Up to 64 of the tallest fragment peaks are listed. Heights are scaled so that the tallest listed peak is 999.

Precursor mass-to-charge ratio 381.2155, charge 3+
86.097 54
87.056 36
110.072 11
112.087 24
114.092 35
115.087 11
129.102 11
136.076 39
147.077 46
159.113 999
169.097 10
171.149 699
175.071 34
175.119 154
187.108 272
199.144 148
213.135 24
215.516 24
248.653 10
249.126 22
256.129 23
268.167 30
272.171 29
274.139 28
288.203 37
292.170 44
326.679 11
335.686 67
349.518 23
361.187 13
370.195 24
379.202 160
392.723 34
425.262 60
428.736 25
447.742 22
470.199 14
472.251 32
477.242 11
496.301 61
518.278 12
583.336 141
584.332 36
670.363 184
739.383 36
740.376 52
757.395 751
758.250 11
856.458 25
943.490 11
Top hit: VVSVSSSAHLR, confident, 99%
Modified residues: none; Elemental formula: C48H84N16O16; Theoretical neutral mass: 1140.6251 Da; Precursor mass error: -0.4 ppm; Bond coverage: 9 of 10; Protein: Probable oxidoreductase (FRAAL3850, Q0RJ22); Protein's organism: Frankia alni; Neutral mass: 1140.625 Da; Order not fixed by the main ion series: none
Ions assigned: {"imm. L/I": 86.10, "imm. H": 110.07, "imm. R-NH3": 112.09, "internal-SS-CO": 147.08, "internal-VS-CO": 159.11, "internal-VS-H2O": 169.10, "a(2)": 171.15, "internal-SS": 175.07, "y(1)": 175.12, "internal-VS": 187.11, "b(2)": 199.14, "y(3)^2+": 213.14, "y(4)^2+": 248.65, "internal-SVS-H2O": 256.13, "b(3)-H2O": 268.17, "internal-SVS": 274.14, "y(2)": 288.20, "y(5)^2+": 292.17, "y(6)-H2O^2+": 326.68, "y(6)^2+": 335.69, "y(7)-H2O^2+": 370.20, "y(7)^2+": 379.20, "y(3)": 425.26, "y(8)^2+": 428.74, "y(9)^2+": 472.25, "y(4)": 496.30, "y(5)": 583.34, "y(6)": 670.36, "y(7)-H2O": 739.38, "y(7)-NH3": 740.38, "y(7)": 757.40, "y(8)": 856.46, "y(9)": 943.49}

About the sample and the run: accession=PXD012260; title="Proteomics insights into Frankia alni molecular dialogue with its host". Sample species: Frankia alni ACN14a. The sample: strain: ACN14a. Proteolysis was carried out with trypsin. These spectra were measured on Q Exactive.